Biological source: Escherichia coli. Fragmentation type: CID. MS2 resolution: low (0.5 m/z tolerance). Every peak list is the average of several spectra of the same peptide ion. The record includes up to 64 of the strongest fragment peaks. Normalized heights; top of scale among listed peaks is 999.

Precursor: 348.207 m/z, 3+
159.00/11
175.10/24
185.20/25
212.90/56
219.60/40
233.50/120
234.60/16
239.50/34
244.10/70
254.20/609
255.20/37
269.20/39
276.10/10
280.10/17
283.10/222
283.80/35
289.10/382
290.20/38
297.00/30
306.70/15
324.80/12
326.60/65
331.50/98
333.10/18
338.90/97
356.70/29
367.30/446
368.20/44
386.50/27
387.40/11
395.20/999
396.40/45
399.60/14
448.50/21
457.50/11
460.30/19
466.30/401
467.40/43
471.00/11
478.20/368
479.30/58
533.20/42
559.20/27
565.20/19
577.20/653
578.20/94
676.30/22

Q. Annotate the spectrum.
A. y2 +PK (244.10), y3 +S (331.50), y4 +M[Oxidation] (478.20), y5 +V (577.20), y5^2 (289.10), y6 +V (676.30), y6^2 (338.90), y7^2 +L (395.20), b2 +RP (254.20), b3 +L (367.30), b4 +V (466.30), b4^2 (233.50), b5^2 +V (283.10), b6^2 +M[Oxidation] (356.70), b3 iso1 (368.20), b4 iso1 (467.40), y4 iso1 (479.30), y5 iso1 (578.20)

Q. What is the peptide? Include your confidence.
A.
* RPLVVM[Oxidation]SPK, almost certain, 99%

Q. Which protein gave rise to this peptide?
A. 2-oxoglutarate dehydrogenase E1 component (sucA, P0AFG3), residues 771 to 779.

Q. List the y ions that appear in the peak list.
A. y2, y3, y4, y5, y6 and y7.

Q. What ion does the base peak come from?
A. m/z 395.20 is labelled y7^2, which refers to the last 7 residues (LVVMSPK), charge 2+.